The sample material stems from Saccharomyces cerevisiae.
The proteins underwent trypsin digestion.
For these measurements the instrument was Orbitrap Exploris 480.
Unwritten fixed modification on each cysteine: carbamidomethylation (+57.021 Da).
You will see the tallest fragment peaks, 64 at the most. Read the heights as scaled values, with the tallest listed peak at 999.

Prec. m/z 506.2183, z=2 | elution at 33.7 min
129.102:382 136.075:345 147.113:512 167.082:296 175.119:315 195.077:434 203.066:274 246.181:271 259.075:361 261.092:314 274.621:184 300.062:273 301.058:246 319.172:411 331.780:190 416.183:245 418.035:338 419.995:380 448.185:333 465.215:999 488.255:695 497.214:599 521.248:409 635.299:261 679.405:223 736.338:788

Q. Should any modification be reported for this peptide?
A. Yes, oxidation on M2 and oxidation on W5.

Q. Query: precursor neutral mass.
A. It comes to 1010.422 Da, via (m/z − 1.00728) × 2.

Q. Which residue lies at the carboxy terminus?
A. Arginine, R.

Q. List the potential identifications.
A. QM[Oxidation]TNW[Oxidation]GSR (good)

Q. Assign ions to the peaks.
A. 175.12 y1 | 259.08 b2-NH3 | 319.17 y3 | 497.21 precursor-H2O++ | 521.25 y4 | 635.30 y5 | 736.34 y6

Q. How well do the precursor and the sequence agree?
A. The calculated m/z equals 506.2193; accordingly, the error equals -1.9 ppm.

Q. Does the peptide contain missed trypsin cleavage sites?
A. Missed sites: 0.